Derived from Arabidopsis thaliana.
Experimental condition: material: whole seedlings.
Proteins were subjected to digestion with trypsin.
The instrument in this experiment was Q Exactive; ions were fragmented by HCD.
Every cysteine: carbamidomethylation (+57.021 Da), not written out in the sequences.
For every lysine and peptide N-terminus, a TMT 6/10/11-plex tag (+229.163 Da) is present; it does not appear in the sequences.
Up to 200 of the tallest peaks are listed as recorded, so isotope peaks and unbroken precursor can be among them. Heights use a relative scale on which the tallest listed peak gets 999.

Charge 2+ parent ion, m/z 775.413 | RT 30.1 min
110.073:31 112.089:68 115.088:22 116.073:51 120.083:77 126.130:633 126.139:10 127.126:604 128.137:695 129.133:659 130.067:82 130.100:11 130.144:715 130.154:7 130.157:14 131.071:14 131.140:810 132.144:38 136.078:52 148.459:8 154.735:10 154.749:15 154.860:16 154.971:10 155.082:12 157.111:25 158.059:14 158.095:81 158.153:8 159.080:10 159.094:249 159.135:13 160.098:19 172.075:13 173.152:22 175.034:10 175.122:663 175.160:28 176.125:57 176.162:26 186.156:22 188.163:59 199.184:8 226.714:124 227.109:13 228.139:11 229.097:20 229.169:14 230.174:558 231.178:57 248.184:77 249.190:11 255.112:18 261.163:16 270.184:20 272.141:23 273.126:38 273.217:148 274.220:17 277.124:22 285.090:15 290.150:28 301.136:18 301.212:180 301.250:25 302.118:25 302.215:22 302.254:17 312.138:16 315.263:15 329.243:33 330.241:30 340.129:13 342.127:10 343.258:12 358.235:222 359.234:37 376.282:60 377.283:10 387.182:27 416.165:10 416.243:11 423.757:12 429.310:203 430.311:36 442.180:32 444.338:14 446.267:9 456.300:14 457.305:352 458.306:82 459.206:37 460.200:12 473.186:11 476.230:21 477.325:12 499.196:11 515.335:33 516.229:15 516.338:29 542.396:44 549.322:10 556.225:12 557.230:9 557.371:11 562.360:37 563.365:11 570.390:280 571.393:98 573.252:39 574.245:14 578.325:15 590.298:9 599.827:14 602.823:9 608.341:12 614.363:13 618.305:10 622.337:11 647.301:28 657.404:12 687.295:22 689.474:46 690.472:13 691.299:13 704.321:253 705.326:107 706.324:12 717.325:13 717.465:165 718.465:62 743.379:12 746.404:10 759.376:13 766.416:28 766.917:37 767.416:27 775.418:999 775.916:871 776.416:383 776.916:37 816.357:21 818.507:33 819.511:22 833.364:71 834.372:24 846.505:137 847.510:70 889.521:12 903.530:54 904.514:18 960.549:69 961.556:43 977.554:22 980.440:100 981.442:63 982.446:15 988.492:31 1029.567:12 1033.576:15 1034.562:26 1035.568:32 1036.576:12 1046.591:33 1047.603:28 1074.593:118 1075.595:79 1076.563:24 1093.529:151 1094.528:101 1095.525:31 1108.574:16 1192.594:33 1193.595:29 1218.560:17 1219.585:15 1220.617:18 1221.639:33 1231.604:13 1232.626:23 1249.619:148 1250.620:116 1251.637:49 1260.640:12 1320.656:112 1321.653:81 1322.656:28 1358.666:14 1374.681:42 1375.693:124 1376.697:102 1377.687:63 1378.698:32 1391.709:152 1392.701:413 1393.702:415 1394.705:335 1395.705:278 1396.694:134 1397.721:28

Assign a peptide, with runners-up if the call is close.
  AGVLFEGGNWDR 0.99

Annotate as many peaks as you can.
175.122 y1+, 290.150 y2+, 476.230 y3+, 647.301 y5+, 704.321 y6+, 833.364 y7+, 980.440 y8+, 1093.529 y9+, 1192.594 y10+, 1249.619 y11+, 301.212 b1+, 358.235 b2+, 457.305 b3+, 570.390 b4+, 717.465 b5+, 846.505 b6+, 903.530 b7+, 960.549 b8+, 1074.593 b9+, 1375.693 b11+, 157.111 y1-H2O+, 158.095 y1-NH3+, 272.141 y2-H2O+, 273.126 y2-NH3+, 459.206 y3-NH3+, 573.252 y4-NH3+, 687.295 y6-NH3+, 1231.604 y11-H2O+, 1358.666 b11-NH3+, 273.217 a1+, 330.241 a2+, 429.310 a3+, 542.396 a4+, 689.474 a5+, 818.507 a6+, 1046.591 a9+, 766.416 parent-H2O++, 775.418 parent++, 172.075 internal GN, 229.097 internal GGN, 261.163 internal LF, 270.184 internal GVL, 277.124 internal FE, 301.136 internal NW, 302.118 internal WD, 416.165 internal NWD, 473.186 internal GNWD, 112.089 imm. R-NH3, 120.083 imm. F, 159.094 imm. W, 230.174 intact tag, 126.130 reporter ion, 127.126 reporter ion, 128.137 reporter ion, 129.133 reporter ion, 130.144 reporter ion, 131.140 reporter ion, 132.144 reporter ion isotope, 160.098 imm. W isotope, 176.125 y1+ isotope, 231.178 intact tag isotope, 274.220 a1+ isotope, 302.215 b1+ isotope, 359.234 b2+ isotope, 430.311 a3+ isotope, 458.306 b3+ isotope, 571.393 b4+ isotope, 690.472 a5+ isotope, 705.326 y6+ isotope, 706.324 y6+ 2nd isotope, 718.465 b5+ isotope, 766.917 parent-H2O++ isotope, 767.416 parent-H2O++ 2nd isotope, 775.916 parent++ isotope, 776.416 parent++ 2nd isotope, 776.916 parent++ 3rd isotope, 819.511 a6+ isotope, 834.372 y7+ isotope, 847.510 b6+ isotope, 961.556 b8+ isotope, 981.442 y8+ isotope, 982.446 y8+ 2nd isotope, 1047.603 a9+ isotope, 1075.595 b9+ isotope, 1094.528 y9+ isotope, 1095.525 y9+ 2nd isotope, 1193.595 y10+ isotope, 1250.620 y11+ isotope, 1251.637 y11+ 2nd isotope, 1376.697 b11+ isotope, 1377.687 b11+ 2nd isotope, 1378.698 b11+ 3rd isotope

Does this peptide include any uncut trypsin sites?
Zero missed sites.

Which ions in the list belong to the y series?
y1, y2, y3, y5, y6, y7, y8, y9, y10 and y11.